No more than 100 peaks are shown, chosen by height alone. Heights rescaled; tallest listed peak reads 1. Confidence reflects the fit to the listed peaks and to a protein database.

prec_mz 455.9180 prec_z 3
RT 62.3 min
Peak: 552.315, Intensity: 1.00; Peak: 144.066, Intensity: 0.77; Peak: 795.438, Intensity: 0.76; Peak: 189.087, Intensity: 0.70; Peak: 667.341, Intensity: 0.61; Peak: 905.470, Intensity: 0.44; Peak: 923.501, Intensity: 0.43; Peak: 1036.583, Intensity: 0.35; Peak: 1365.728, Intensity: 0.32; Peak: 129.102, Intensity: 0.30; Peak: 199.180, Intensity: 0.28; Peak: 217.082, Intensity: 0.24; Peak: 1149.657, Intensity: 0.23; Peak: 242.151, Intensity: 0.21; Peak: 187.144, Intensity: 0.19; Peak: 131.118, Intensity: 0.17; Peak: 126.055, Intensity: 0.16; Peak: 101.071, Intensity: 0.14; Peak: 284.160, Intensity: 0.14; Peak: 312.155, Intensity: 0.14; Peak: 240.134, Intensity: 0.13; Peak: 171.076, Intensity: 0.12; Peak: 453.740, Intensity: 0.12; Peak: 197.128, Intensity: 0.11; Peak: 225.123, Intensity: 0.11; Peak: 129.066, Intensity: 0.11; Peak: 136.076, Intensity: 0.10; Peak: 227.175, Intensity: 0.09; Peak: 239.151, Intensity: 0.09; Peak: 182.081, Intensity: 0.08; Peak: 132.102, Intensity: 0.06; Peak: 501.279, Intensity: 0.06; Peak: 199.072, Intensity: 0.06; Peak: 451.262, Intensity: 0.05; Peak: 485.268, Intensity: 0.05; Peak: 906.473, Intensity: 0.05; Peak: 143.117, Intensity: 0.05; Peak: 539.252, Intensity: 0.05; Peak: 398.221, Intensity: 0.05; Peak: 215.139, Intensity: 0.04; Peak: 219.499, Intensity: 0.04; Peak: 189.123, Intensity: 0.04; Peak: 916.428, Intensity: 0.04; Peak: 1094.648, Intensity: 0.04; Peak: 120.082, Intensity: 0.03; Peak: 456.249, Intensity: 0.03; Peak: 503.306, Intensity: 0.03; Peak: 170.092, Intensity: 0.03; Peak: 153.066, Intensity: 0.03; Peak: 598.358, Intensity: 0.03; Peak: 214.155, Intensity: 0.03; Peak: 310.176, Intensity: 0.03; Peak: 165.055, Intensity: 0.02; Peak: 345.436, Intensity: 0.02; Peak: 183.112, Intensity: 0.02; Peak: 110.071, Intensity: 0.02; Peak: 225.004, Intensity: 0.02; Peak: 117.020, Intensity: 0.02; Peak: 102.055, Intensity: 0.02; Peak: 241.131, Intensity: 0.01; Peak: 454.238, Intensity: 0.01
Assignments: 101.071 imm Q, 136.076 imm Y, 182.081 y_1, 187.144 TI-28 internal, 189.087 a_2, 197.128 TI-18 internal, 199.072 b_2-18, 199.180 IL-28 internal, 214.155 LQ-28 internal, 215.139 TI internal, 217.082 b_2, 227.175 IL internal, 242.151 LQ internal, 312.155 b_3-18, 398.221 y_6^2, 451.262 y_3, 453.740 y_7-17^2, 454.238 y_7-17^2 iso1, 485.268 LQKD internal, 501.279 KDTR internal, 552.315 y_4, 667.341 y_5, 795.438 y_6, 923.501 y_7, 1036.583 y_8, 1149.657 y_9
Peptide call: DTILQKDTRLY 99%
Modifications: none; Elemental formula: C60H100N16O20; Explained intensity: 63%; Backbone bonds with an ion: 8 of 10; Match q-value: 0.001; Protein's organism: Homo sapiens; Neutral mass: 1364.732 Da; Order not shown by the fragments: D1-T2, R9-L10

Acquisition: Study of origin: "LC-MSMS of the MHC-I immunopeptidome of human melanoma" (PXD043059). The biological material was derived from Homo sapiens. Recorded for this sample: extract: MHC class I immunoprecipitated peptides. No enzymatic digestion preceded the measurement of these peptides. The mass spectrometer used for acquisition was orbitrap.